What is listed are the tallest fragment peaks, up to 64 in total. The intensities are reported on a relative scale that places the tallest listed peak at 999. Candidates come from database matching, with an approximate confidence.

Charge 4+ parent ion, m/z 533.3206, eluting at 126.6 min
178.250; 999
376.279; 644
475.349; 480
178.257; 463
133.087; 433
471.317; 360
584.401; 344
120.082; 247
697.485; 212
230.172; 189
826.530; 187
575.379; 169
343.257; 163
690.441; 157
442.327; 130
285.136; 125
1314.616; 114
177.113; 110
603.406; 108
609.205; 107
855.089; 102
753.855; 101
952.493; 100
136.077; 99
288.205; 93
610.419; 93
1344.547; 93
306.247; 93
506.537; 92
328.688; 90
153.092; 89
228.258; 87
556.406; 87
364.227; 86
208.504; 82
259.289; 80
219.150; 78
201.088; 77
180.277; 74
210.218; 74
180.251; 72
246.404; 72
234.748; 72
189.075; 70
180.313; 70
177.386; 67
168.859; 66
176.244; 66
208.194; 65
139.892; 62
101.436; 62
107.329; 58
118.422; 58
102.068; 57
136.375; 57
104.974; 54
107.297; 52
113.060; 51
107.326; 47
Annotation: 230.17: intact tag; 343.26: b1; 376.28: y1; 471.32: b2; 475.35: y2; 556.41: a3; 584.40: b3; 603.41: y3; 690.44: y4; 697.49: b4; 826.53: b5
Peptide matches:
- (tmt)-IQLLETAAEELSQVK(tmt)	99%
Molecular formula: C89[13C]8H166N20[15N]2O30 | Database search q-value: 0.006 | Source protein: Phosphopantetheine adenylyltransferase (coaD, B8FTK5) | Species: Desulfitobacterium hafniense | Precursor neutral mass: 2129.253 Da | Order not shown by the fragments: T6-L11

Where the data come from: Origin (species): Desulfitobacterium hafniense DCB-2. Cleavage enzyme: trypsin. MS2 spectra: HCD, acquired on Orbitrap Fusion Lumos.